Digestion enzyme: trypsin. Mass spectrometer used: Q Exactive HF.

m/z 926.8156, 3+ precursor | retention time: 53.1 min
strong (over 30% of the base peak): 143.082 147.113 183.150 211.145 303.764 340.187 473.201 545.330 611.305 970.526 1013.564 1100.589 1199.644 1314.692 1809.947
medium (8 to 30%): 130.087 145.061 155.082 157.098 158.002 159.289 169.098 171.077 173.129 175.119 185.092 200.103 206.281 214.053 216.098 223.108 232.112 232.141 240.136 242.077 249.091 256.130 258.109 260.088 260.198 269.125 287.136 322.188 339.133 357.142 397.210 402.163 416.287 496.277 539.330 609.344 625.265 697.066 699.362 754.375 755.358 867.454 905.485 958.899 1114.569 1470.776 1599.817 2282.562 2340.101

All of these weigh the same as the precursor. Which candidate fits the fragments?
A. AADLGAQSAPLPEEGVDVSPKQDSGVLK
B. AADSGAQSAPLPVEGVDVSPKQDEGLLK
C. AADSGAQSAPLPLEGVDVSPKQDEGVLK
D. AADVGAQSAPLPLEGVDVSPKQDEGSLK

AADSGAQSAPLPLEGVDVSPKQDEGVLK (C).

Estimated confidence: near certain
Ions assigned: 130.087 is y1-NH3; 143.082 is b2; 147.113 is y1; 216.098 is int(SGA); 242.077 is int(DSG-H2O); 256.130 is int(SAP); 258.109 is b3; 260.088 is int(DSG); 260.198 is y2; 269.125 is int(AQS-H2O); 287.136 is int(AQS); 340.187 is int(PLE); 397.210 is int(PLEG); 402.163 is b5; 416.287 is y4; 473.201 is b6; 496.277 is int(PLEGV); 545.330 is y5; 611.305 is int(PLEGVD); 905.485 is y17(2+); 1013.564 is y9; 1100.589 is y10; 1314.692 is y12; 1470.776 is y14; 1599.817 is y15; 1809.947 is y17